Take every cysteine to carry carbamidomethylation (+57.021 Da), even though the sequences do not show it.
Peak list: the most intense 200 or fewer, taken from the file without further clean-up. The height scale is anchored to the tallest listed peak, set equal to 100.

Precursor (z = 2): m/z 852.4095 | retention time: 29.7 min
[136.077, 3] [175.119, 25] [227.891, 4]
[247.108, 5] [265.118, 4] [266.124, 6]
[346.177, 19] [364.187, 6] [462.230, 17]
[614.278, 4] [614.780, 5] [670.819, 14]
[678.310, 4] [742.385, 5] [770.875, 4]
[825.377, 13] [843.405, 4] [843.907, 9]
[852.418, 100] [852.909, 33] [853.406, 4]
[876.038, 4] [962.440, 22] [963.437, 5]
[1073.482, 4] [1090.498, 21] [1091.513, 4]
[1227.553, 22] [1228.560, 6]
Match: YTVLHQHFTDTADR
P(correct): 99%
PTMs: none | Molecular formula: C75H110N22O24 | Calculated mass: 1702.8063 Da | Precursor mass error: -1.1 ppm | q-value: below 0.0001 | From protein: Alpha-2-macroglobulin (MXAN_2974, Q1D840) | Location: 276-289 | Order not shown by the fragments: T9-D10, T11-D13
Peak assignments:
y1	175.119
y4	462.230
y6	678.310
y7	825.377
y8	962.440
y9	1090.498
y10	1227.553
y10²⁺	614.278
y11²⁺	670.819
y13²⁺	770.875
b2	265.118
b3	364.187
b6	742.385
y9-NH3	1073.482
b2-H2O	247.108
b3-H2O	346.177
p-H2O²⁺	843.405
p-NH3²⁺	843.907
internal HQ	266.124
immonium Y	136.077
y10²⁺ 13C	614.780
y8 13C	963.437
y10 13C	1228.560

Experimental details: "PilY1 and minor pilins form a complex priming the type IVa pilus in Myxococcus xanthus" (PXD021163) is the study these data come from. The sample was sourced from Myxococcus xanthus DK 1622. Recorded for this sample: strain: DK1622 derivative. Peptides were produced with trypsin as the protease. The spectra were recorded on Q Exactive.